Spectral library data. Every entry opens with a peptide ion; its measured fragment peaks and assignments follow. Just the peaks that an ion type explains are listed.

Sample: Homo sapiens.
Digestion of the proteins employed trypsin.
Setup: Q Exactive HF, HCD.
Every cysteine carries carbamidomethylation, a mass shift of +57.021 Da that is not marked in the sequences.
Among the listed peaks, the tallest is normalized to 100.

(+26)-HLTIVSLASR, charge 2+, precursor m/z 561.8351
-----
136.087:78.0 "a1"
158.092:11.4 "y1-17"
164.081:100.0 "b1"
173.128:7.1 "internal SL-28"
175.118:34.1 "y1"
187.144:7.5 "internal LT-28"
197.128:6.0 "internal LT-18"
201.123:4.7 "internal SL"
215.139:8.0 "internal LT"
249.170:20.7 "a2"
262.150:3.6 "y2"
277.165:27.9 "b2"
314.207:4.2 "internal TIV"
316.161:3.4 "y3-17"
360.202:3.1 "b3-18"
378.213:7.2 "b3"
401.239:3.2 "internal TIVS"
491.296:4.4 "b4"
533.302:7.9 "y5"
552.828:4.9 "parent-18^2"
632.370:15.0 "y6"
659.387:4.5 "b6-18"
745.454:18.0 "y7"
828.492:7.5 "y8-18"
846.502:79.2 "y8"
941.577:3.7 "y9-18"
959.586:29.1 "y9"
-----
Conf.: high